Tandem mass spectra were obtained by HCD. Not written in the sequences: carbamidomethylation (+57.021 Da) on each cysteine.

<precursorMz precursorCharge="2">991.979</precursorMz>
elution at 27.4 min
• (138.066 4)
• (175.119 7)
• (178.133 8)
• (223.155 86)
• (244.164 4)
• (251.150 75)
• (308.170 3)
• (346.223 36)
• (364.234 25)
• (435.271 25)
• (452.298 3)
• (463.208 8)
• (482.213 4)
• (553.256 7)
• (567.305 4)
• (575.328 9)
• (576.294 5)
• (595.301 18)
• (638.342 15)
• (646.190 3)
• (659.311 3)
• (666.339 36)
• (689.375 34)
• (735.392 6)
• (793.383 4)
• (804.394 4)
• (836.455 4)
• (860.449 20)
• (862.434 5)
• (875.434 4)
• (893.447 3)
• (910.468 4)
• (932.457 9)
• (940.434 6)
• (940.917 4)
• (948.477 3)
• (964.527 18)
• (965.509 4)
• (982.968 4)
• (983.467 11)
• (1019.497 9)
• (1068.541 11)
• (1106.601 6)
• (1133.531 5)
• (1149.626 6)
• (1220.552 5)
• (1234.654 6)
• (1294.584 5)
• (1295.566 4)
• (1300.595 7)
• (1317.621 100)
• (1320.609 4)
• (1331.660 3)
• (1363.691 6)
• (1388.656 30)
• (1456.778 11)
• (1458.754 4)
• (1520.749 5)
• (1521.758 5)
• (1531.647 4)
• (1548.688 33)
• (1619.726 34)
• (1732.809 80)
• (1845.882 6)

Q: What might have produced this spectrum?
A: HILACAPSNSGADLLCQR
Assignment confidence: almost certain, 99%
Also possible: none

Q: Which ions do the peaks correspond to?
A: 175.119 = y_1 | 223.155 = a_2 | 251.150 = b_2 | 346.223 = b_3-H2O | 364.234 = b_3 | 435.271 = b_4 | 463.208 = y_3 | 567.305 = a_5 | 576.294 = y_4 | 595.301 = b_5 | 638.342 = a_6 | 659.311 = y_12²⁺ | 666.339 = b_6 | 689.375 = y_5 | 804.394 = y_6 | 875.434 = y_7 | 932.457 = y_8 | 982.968 = p-H2O²⁺ | 983.467 = p-NH3²⁺ | 1019.497 = y_9 | 1133.531 = y_10 | 1294.584 = b_13 | 1300.595 = y_12-NH3 | 1317.621 = y_12 | 1388.656 = y_13 | 1520.749 = b_15 | 1521.758 = b_15 13C | 1531.647 = y_14-NH3 | 1548.688 = y_14 | 1619.726 = y_15 | 1732.809 = y_16 | 1845.882 = y_17

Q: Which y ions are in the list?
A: y1, y3, y4, y5, y6, y7, y8, y9, y10, y12, y13, y14, y15, y16 and y17.